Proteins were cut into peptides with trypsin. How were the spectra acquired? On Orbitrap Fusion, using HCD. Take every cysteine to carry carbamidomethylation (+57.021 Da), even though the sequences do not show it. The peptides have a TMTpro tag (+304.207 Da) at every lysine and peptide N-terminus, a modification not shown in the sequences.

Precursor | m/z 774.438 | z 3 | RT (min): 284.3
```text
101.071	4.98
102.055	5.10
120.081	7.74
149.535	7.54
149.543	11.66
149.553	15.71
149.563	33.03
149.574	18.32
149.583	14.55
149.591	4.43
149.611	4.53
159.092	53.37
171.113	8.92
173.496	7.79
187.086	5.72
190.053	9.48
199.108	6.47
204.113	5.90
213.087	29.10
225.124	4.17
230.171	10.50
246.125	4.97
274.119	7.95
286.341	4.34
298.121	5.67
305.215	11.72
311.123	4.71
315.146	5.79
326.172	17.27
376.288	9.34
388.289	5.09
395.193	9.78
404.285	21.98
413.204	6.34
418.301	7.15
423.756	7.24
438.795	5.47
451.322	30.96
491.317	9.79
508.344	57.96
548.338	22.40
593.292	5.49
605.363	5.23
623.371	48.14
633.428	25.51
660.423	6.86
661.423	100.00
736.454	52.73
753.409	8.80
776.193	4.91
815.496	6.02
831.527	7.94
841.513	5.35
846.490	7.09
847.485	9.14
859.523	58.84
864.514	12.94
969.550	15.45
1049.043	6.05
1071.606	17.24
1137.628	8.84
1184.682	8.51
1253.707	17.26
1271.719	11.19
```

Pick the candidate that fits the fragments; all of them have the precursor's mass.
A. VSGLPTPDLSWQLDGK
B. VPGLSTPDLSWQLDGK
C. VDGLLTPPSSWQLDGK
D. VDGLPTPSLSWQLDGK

Answer: A, VSGLPTPDLSWQLDGK.

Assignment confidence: confident
Matched peaks: b4 661.423, b6 859.523, y2 508.344, imm. W 159.092, y4 736.454, y3 623.371, y1 451.322, internal PD 213.087, a4 633.428, b3 548.338, b1 404.285, internal PDL 326.172, b10-18 1253.707, b8 1071.606, y5 864.514, whole tag 305.215, b10 1271.719, b2 491.317, a1 376.288, y5-17 847.485, internal GL 171.113, y7 1137.628, b9 1184.682, internal SW 274.119, a6 831.527, y5-18^2 423.756, internal PT 199.108, internal PDLS 413.204, internal WQ 315.146, b6-18 841.513, y3-18 605.363, imm. Q 101.071, internal SW-28 246.125